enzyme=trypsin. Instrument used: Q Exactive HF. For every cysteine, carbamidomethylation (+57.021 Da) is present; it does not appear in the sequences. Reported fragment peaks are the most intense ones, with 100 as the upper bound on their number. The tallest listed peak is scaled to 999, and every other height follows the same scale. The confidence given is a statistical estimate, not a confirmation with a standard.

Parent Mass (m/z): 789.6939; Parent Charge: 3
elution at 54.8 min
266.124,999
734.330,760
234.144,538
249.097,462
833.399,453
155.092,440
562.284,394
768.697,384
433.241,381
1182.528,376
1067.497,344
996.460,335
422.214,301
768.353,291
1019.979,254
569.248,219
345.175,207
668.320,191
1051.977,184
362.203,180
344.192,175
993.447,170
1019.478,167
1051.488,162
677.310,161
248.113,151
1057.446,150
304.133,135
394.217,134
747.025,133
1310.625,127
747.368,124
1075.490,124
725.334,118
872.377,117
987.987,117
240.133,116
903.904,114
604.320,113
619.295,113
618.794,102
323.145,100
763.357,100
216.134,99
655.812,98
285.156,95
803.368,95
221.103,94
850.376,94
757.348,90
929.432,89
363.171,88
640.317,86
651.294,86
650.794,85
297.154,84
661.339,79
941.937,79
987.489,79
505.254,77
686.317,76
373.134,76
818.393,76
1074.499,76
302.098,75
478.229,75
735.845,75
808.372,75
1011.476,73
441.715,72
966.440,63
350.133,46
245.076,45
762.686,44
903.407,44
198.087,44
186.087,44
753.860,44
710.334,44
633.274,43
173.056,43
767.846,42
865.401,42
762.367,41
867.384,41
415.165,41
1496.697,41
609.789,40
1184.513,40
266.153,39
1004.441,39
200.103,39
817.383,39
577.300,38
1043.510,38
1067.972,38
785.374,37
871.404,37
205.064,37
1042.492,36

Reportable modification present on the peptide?
Yes, specifically oxidation on M5 and oxidation on M8.

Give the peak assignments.
ion	m/z
GD internal	173.056
QG internal	186.087
AQ internal	200.103
GM[+15.9949] internal	205.064
y2-H2O	216.134
y2	234.144
DE internal	245.076
b2-H2O	248.113
b2-NH3	249.097
b2	266.124
QGV internal	285.156
GDE internal	302.098
GVM[+15.9949] internal	304.133
b3	323.145
y3-H2O	344.192
y3-NH3	345.175
DAY internal	350.133
y3	362.203
b7++	363.171
GDEA internal	373.134
a4	394.217
b4	422.214
y4	433.241
KDAY internal	478.229
b5-CH4SO	505.254
y5	562.284
b5	569.248
b6-CH4SO	604.320
b12++	650.794
b6-NH3	651.294
y12++	655.812
b7-CH4SO	661.339
b6	668.320
y6	677.310
b13++	686.317
b7	725.334
y7	734.330
b14++	767.846
b15-H2O++	808.372
b15++	817.383
y8	833.399
y16++	850.376
b9-CH4SO	865.401
b8	872.377
b17++	903.407
y9	996.460
y20-CH4SO++	1019.478
y20-CH4SO++ isotope	1019.979
y20-H2O++	1042.492
y20++	1051.488
b10	1057.446
y10	1067.497
y11	1182.528
y12	1310.625

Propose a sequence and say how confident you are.
HQGVM[+15.9949]VGM[+15.9949]GQKDAYVGDEAQSK [confident, 99%]

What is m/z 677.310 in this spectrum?
m/z 677.310 is assigned as y6, that is, the last 6 residues (DEAQSK), charge 1+.

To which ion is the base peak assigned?
It is b2 at m/z 266.124: the first 2 residues (HQ), charge 1+.

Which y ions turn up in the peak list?
y2, y3, y4, y5, y6, y7, y8, y9, y10, y11, y12, y16 and y20.

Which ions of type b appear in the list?
b2, b3, b4, b5, b6, b7, b8, b10, b12, b13, b14, b15 and b17.